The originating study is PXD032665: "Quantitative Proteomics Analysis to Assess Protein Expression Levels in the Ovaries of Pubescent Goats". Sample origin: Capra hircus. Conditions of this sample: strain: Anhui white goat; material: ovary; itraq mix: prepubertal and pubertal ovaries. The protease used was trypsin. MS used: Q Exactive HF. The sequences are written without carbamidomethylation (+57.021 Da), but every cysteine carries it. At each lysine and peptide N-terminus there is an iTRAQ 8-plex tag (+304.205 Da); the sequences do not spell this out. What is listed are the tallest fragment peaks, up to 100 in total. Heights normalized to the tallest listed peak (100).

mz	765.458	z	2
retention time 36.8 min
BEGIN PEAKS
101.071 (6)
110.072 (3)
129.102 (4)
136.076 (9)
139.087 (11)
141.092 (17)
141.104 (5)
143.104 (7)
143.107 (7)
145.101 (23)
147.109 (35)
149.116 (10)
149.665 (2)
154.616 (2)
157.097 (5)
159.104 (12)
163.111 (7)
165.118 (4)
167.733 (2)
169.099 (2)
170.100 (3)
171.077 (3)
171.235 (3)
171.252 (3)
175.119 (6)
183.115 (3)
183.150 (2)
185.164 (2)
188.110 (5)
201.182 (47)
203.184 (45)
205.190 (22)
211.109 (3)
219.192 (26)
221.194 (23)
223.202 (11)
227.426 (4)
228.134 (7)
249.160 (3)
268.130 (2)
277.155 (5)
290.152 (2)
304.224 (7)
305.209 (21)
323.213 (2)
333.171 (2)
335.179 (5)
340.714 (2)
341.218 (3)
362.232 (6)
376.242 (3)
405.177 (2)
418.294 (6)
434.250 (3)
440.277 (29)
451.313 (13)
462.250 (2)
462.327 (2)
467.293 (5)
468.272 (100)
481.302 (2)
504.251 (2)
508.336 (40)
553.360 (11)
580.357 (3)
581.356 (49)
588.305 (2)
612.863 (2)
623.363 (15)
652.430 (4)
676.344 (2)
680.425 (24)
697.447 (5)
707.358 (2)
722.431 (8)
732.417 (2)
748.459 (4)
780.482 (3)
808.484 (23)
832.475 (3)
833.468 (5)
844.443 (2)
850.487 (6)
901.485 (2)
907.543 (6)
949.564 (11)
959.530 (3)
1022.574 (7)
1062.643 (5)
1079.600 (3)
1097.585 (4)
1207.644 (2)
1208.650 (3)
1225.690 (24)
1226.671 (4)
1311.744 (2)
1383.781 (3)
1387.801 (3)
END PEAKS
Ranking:
  YIVQVDGK	secure
Mods: only the fixed ones
Calculated mass: 1528.9075 Da
Explained intensity: 45%
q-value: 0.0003
Neutral mass: 1528.901 Da
Order not fixed by the main ion series: none
Assignments: y1 451.31, y2 508.34, y3 623.36, y4 722.43, y5 850.49, y6 949.56, y7 1062.64, b1 468.27, b2 581.36, b3 680.43, b4 808.48, b5 907.54, b6 1022.57, b7 1079.60, y5-H2O 832.48, y5-NH3 833.47, a1 440.28, a2 553.36, a3 652.43, a4 780.48, int VQ 228.13, int IVQ 341.22, immonium Q 101.07, immonium Y 136.08, tag ion 305.21